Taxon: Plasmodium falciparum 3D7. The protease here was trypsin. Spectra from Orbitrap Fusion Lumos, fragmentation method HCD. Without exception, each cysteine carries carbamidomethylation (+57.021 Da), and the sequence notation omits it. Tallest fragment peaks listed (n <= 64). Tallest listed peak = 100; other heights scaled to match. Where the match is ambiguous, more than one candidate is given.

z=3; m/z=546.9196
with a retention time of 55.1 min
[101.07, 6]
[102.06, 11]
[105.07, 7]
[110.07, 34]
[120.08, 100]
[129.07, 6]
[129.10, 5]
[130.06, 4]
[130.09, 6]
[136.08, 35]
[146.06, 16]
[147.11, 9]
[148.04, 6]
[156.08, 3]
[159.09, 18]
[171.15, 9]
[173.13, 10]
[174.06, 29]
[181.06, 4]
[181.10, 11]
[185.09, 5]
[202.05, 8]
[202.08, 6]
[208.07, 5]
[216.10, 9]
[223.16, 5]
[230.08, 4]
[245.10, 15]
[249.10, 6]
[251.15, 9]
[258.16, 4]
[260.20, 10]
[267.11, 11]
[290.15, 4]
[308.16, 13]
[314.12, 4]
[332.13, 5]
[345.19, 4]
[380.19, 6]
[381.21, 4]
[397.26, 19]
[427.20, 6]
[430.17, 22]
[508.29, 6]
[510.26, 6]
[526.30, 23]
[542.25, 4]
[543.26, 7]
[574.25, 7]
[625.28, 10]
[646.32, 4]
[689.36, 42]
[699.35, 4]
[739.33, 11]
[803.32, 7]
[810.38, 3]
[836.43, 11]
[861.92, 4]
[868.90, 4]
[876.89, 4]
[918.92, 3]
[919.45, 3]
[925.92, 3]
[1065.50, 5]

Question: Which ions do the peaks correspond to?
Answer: 147.11 (y1), 260.20 (y2), 397.26 (y3), 526.30 (y4), 689.36 (y5), 345.19 (y5 2+), 836.43 (y6), 1065.50 (y8), 245.10 (b2), 332.13 (b3), 574.25 (b5), 803.32 (b7), 129.10 (y1-H2O), 130.09 (y1-NH3), 508.29 (y4-H2O), 181.10 (b2-CH4SO), 314.12 (b3-H2O), 381.21 (b4-CH4SO), 427.20 (b4-H2O), 510.26 (b5-CH4SO), 625.28 (b6-CH4SO), 739.33 (b7-CH4SO), 185.09 (int PS), 202.08 (int DN-CO), 223.16 (int HL-CO), 230.08 (int DN), 249.10 (int EH-H2O), 251.15 (int HL), 267.11 (int EH), 380.19 (int EHL), 430.17 (int YEH), 542.25 (int PSLED), 543.26 (int YEHL), 102.06 (imm(E)), 110.07 (imm(H)), 120.08 (imm(F)), 136.08 (imm(Y))

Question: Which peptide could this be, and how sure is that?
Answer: M[+15.9949]PSLEDNFYEHLK
Confidence: almost certain, 99%

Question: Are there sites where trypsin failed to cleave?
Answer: Count: 0.

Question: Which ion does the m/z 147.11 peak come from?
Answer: For m/z 147.11, the assignment is y1: the last residue (K), charge 1+.